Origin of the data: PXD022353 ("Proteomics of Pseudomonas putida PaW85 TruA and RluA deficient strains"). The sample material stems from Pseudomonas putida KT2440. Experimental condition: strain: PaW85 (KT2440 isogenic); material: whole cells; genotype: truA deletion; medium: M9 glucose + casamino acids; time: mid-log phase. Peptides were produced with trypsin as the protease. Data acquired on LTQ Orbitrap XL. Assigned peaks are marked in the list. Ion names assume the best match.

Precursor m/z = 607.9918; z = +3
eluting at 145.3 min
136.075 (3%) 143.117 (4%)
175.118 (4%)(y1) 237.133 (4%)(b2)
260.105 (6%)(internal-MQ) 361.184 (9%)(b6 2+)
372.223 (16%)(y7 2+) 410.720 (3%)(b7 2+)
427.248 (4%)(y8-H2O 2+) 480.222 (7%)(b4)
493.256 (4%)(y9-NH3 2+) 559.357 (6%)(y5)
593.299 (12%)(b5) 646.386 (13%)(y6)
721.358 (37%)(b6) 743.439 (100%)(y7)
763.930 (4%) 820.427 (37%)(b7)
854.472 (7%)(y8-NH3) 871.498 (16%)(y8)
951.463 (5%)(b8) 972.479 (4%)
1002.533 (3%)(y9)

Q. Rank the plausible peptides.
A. VHNELQVMQPSSILAR
ID confidence: high
Alternatives: VHNEIQVMQPSSILAR [very low]

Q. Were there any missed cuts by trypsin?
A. Missed cleavages: none.